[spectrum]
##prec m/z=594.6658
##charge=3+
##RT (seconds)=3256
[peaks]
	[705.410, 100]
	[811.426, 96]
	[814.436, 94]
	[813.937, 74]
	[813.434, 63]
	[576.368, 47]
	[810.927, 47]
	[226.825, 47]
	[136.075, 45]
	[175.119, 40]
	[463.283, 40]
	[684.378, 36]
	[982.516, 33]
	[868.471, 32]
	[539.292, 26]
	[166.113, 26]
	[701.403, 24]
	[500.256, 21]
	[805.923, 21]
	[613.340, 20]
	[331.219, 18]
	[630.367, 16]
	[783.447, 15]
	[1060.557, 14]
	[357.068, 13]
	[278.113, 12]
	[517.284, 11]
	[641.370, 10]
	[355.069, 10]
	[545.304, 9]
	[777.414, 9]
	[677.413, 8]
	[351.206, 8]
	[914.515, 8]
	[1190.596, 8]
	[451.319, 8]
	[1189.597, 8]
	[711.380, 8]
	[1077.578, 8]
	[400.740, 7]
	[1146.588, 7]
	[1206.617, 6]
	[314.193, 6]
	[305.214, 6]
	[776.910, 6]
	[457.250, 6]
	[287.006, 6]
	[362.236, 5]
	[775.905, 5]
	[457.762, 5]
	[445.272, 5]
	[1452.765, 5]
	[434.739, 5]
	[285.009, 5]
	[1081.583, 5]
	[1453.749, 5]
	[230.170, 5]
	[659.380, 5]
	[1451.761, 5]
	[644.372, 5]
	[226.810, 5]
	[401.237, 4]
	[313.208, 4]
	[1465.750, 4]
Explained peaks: 136.08 (imm. Y); 166.11 (y2(2+)); 175.12 (y1); 278.11 (internal YN); 305.21 (tag ion); 313.21 (y2-H2O); 314.19 (y2-NH3); 331.22 (y2); 351.21 (y6(2+)); 362.24 (b1); 400.74 (y7(2+)); 445.27 (b2-H2O); 457.76 (y8(2+)); 463.28 (b2); 500.26 (y4-NH3); 517.28 (y4); 539.29 (y9(2+)); 576.37 (b3); 613.34 (y5-NH3); 630.37 (y5); 677.41 (a4); 684.38 (y6-NH3); 701.40 (y6); 705.41 (b4); 783.45 (y7-NH3); 868.47 (b5); 914.52 (y8); 982.52 (b6); 1060.56 (y9-NH3); 1077.58 (y9); 1081.58 (b7); 1189.60 (y10-NH3); 1190.60 (y10-NH3 13C); 1206.62 (y10); 1451.76 (b11); 1452.77 (b11 13C)
Best candidate: [TMTpro]-GTIEYNVALGERR
Confidence: 99%
Modifications: a TMTpro tag on the N-terminus
Calculated monoisotopic mass: 1780.9756 Da
Share of listed intensity explained: 54%
Bond coverage: 11 of 12
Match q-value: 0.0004
Protein: Peptidoglycan-associated lipoprotein (pal, Q6MQ51)
Location: 106-118
Organism: Bdellovibrio bacteriovorus

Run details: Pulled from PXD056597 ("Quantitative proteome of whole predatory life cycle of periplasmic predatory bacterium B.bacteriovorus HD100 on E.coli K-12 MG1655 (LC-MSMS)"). This sample is of Bdellovibrio bacteriovorus HD100 origin. Experimental condition: strain: HD100 and K-12 MG1655; material: cell pellet; genotype: wild type; medium: Ca/HEPES buffer. Protease: trypsin. The spectra were recorded on Orbitrap Fusion Lumos.